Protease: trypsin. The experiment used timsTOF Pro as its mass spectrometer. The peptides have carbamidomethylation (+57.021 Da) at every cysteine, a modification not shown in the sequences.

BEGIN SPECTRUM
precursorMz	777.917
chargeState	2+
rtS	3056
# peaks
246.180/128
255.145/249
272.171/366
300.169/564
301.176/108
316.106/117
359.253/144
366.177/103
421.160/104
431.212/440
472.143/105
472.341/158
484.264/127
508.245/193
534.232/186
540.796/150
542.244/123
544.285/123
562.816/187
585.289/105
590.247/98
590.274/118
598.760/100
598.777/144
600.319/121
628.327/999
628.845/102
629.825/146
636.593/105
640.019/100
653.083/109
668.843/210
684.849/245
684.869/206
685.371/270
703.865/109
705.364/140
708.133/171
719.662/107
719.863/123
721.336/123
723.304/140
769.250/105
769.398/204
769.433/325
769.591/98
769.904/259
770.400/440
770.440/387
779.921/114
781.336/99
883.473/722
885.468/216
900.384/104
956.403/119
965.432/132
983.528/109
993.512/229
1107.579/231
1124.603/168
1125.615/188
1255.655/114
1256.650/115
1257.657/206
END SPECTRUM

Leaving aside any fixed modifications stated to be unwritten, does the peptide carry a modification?
No, none.

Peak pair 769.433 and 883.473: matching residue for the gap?
The observed gap, 114.040, agrees with the residue mass of asparagine (N), 114.043.

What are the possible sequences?
WLMLQNCHLLVK - fairly confident, 90%

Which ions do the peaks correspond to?
mz,ion
246.180,y2
272.171,a2
300.169,b2
431.212,b3
472.341,y4
542.244,b8++
544.285,b4
562.816,y9++
590.274,b9-NH3++
598.777,b9++
628.327,y10++
684.869,y11++
685.371,y11++ isotope
769.398,precursor-NH3++
769.433,y6
769.904,precursor-NH3++ isotope
770.400,precursor-NH3++ 2nd isotope
883.473,y7
1107.579,y9-NH3
1124.603,y9
1125.615,y9 isotope
1255.655,y10
1256.650,y10 isotope

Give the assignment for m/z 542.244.
At m/z 542.244 the ion is b8++, which denotes the first 8 residues (WLMLQNCH), charge 2+.

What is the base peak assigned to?
m/z 628.327 = y10++; the last 10 residues (MLQNCHLLVK), charge 2+.

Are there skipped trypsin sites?
No missed sites.

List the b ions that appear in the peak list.
b2, b3, b4, b8 and b9.